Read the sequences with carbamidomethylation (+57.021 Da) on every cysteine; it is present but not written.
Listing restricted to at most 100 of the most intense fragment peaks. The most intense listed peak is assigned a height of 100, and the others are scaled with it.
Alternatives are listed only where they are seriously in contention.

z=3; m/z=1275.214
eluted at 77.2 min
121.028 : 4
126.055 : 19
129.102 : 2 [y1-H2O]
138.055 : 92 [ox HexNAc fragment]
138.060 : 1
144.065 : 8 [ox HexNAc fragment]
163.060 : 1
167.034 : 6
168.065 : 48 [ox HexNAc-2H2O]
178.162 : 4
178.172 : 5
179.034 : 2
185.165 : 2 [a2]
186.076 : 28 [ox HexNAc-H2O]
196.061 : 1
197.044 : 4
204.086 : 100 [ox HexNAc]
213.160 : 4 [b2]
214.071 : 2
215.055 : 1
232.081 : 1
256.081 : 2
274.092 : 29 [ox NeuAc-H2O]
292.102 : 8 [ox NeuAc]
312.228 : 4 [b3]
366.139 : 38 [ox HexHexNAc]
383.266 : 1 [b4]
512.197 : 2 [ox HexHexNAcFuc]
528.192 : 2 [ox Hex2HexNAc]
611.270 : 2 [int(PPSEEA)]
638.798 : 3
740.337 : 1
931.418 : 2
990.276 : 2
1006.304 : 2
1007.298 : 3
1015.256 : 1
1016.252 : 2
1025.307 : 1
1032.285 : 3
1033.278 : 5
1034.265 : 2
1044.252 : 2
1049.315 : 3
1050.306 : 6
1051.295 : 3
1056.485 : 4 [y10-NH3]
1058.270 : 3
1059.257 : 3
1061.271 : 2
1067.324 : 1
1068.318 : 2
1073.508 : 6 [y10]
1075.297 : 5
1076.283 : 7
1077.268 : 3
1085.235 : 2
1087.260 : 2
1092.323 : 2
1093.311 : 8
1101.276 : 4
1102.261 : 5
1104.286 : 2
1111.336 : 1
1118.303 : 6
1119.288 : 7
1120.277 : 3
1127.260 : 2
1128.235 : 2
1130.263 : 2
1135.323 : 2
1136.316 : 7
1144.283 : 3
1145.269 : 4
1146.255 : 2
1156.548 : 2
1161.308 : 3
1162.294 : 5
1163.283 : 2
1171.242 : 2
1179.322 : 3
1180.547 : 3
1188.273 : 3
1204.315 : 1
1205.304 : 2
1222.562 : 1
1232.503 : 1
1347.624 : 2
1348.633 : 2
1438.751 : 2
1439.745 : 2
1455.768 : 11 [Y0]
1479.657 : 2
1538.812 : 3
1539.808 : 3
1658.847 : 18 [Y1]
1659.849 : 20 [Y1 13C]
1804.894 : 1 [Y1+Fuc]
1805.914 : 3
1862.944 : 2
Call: VLVAPPSEEANTTK with an N-glycan of about 2368 Da, composition not settled
Certainty: 0.90
Not ruled out: none

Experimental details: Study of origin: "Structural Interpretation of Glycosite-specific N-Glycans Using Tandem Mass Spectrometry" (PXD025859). Sample details: organism: Mus musculus; material: brain; treatment: untreated; extract: C18 desalting, MAX then HILIC glycopeptide enrichment. Digestion was done with trypsin. Tandem mass spectra were obtained on Orbitrap Fusion Lumos by means of HCD fragmentation.